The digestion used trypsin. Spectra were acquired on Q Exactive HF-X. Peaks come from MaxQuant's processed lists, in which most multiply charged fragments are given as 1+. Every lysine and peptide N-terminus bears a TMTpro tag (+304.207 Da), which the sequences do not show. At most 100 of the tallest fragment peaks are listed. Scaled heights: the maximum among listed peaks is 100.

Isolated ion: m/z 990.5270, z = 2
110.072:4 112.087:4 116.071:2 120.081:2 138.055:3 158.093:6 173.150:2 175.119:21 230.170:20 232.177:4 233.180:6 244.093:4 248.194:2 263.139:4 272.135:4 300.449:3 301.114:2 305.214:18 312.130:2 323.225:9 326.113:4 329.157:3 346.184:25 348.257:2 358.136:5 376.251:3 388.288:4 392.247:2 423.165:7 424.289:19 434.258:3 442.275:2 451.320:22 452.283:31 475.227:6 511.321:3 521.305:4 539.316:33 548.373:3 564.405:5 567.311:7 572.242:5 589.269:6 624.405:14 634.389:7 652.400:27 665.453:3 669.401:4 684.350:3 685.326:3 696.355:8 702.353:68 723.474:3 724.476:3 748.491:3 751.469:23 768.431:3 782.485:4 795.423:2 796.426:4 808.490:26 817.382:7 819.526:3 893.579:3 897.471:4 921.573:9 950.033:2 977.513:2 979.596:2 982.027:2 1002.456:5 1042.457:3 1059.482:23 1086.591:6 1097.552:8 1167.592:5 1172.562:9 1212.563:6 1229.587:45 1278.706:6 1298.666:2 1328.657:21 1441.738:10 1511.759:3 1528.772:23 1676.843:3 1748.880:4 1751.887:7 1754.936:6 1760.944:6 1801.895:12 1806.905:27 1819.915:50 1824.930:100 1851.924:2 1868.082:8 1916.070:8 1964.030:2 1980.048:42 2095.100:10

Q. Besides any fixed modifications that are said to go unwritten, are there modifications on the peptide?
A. No.

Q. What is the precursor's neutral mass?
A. (m/z − 1.00728) × 2 = 1979.039 Da.

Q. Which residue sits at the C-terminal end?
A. Arginine, i.e. R.

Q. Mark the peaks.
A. y1 +R at 175.12, y3 +GN at 346.18, y4 +E at 475.23, y5 +N at 589.27, y6 +L at 702.35, y7 +D at 817.38, y9 +GQ at 1002.46, y10 +G at 1059.48, y11 +I at 1172.56, y12 +G at 1229.59, y13 +V at 1328.66, y14 +L at 1441.74, y15 +S at 1528.77, b1 +F at 452.28, b2 +S at 539.32, b3 +L at 652.40, b4 +V at 751.47, b5 +G at 808.49, b6 +I at 921.57, b10 at 1278.71, y1-17 at 158.09, y2-17 at 272.14, y3-17 at 329.16, y5-17 at 572.24, y6-17 at 685.33, y10-17 at 1042.46, y12-17 at 1212.56, y15-17 at 1511.76, b2-18 at 521.31, b3-18 at 634.39, a1 at 424.29, a2 at 511.32, a3 at 624.41, a4 at 723.47, a6 at 893.58, prec at 1980.05, int. QD at 244.09, int. GQD at 301.11, int. GGQD at 358.14, imm R-17 at 112.09, imm F at 120.08, cleaved tag at 305.21

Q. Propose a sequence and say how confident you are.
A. FSLVGIGGQDLNEGNR, probability 99%